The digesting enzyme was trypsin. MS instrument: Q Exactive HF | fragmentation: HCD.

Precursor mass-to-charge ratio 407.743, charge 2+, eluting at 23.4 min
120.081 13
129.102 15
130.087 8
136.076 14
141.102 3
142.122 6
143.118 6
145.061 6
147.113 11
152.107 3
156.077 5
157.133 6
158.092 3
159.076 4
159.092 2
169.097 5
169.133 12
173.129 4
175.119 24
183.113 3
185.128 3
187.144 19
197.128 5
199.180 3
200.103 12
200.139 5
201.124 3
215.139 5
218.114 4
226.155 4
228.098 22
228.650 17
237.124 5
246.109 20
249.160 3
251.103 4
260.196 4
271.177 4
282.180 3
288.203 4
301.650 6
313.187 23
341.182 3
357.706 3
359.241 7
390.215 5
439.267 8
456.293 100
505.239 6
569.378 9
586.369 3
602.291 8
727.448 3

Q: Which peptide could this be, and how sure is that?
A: SGTLPALR (99%)

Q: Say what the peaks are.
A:
int. PA-CO 141.102
b2 145.061
int. AL-CO 157.133
y1-NH3 158.092
int. GT 159.076
int. PA 169.097
y1 175.119
int. AL 185.128
int. TL-CO 187.144
int. TL-H2O 197.128
int. TL 215.139
a3 218.114
b3-H2O 228.098
y4++ 228.650
b3 246.109
y2-NH3 271.177
int. LPA 282.180
y2 288.203
b4-H2O 341.182
y3 359.241
y4-NH3 439.267
y4 456.293
y5 569.378
y7 727.448

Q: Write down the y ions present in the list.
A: y1, y2, y3, y4, y5 and y7.

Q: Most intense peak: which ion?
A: The peak at m/z 456.293 is the ion y4, which here means the last 4 residues (PALR), charge 1+.